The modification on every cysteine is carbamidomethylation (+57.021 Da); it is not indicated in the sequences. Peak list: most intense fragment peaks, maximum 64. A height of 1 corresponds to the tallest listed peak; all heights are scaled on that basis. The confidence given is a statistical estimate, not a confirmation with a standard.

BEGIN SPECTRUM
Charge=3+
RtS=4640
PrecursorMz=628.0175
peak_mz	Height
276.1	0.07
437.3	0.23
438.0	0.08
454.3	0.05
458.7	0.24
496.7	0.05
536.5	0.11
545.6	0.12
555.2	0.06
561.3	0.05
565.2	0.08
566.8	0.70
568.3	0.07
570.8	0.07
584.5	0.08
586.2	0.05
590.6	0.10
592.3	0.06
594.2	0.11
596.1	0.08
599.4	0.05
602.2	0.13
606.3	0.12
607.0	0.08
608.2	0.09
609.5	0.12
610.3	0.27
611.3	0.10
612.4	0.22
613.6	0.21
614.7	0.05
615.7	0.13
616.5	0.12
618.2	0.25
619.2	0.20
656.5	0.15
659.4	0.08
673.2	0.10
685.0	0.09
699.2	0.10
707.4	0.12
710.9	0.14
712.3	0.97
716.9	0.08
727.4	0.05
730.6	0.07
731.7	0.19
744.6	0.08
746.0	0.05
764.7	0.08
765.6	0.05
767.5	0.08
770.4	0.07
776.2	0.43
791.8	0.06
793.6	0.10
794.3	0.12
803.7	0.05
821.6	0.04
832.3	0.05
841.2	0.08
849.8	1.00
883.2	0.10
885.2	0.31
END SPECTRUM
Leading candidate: IAFQYGITDLRGMLKR (90%)
Formula: C85H140N24O22S
Share of listed intensity explained: 45%
Cleavages seen: 7 of 15
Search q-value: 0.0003
Observed mass: 1881.031 Da
Residues the ladder does not order: Y5-G6, T8-D9, L10-R16
Fragment assignments: [(437.3, "y7(2+)"), (545.6, "y9(2+)"), (602.2, "y10(2+)"), (712.3, "y12(2+)"), (776.2, "y13(2+)"), (849.8, "y14(2+)"), (566.8, "y14(3+)"), (885.2, "y15(2+)"), (590.6, "y15(3+)"), (793.6, "b7"), (606.3, "b5-NH3")]

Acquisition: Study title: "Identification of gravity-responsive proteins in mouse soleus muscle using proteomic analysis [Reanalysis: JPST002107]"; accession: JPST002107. The sample was sourced from Mus musculus. Sample details: strain: C57BL/6J; material: soleus muscle; treatment: hindlimb unloading. Protease for the digest: trypsin. Instrument used: LTQ Orbitrap Elite. Fragment tolerance: 0.5 m/z.